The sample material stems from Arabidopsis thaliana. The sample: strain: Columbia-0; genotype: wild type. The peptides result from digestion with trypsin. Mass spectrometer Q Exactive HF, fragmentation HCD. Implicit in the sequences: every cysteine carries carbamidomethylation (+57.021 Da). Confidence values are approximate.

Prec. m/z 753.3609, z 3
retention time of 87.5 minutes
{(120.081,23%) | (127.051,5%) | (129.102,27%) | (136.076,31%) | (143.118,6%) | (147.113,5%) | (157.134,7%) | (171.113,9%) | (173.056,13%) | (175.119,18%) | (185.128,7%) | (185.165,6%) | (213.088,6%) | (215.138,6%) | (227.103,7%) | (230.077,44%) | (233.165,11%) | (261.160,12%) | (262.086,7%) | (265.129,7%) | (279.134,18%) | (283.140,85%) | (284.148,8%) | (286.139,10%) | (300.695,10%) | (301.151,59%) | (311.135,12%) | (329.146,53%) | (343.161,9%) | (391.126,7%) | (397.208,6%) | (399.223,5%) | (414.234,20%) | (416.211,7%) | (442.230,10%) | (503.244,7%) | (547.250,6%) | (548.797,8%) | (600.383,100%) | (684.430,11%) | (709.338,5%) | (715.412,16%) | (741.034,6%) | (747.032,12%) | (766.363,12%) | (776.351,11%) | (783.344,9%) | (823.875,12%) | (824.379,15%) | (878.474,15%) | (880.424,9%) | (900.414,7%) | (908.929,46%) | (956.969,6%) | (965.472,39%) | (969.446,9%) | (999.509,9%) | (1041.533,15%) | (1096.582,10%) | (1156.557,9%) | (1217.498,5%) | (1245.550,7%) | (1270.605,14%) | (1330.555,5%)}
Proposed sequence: GDGVLGLDNFNDYYDPSLKR (confidence 65%) / GDGVIGLDNFNDYYDPSLKR (confidence 35%)
Neutral mass: 2257.061 Da
Peak identities (top candidate): 600.383 -> y5 | 301.151 -> a4 | 329.146 -> b4 | 908.929 -> y15^2+ | 230.077 -> b3 | 965.472 -> y16^2+ | 136.076 -> Imm-Y | 120.081 -> Imm-F | 414.234 -> a5 | 175.119 -> y1 | 715.412 -> y6 | 1041.533 -> y8 | 824.379 -> b9-NH3 | 878.474 -> y7 | 1270.605 -> y10 | 173.056 -> b2 | 311.135 -> b4-H2O | 823.875 -> y13^2+ | 766.363 -> y12^2+ | 286.139 -> int. GLD | 442.230 -> b5 | 300.695 -> y5^2+ | 880.424 -> y14^2+ | 171.113 -> int. LG | 1156.557 -> y9 | 343.161 -> int. LDN | 900.414 -> y15-NH3^2+ | 213.088 -> int. DP | 143.118 -> int. LG-CO | 399.223 -> int. LGLD | 709.338 -> y11^2+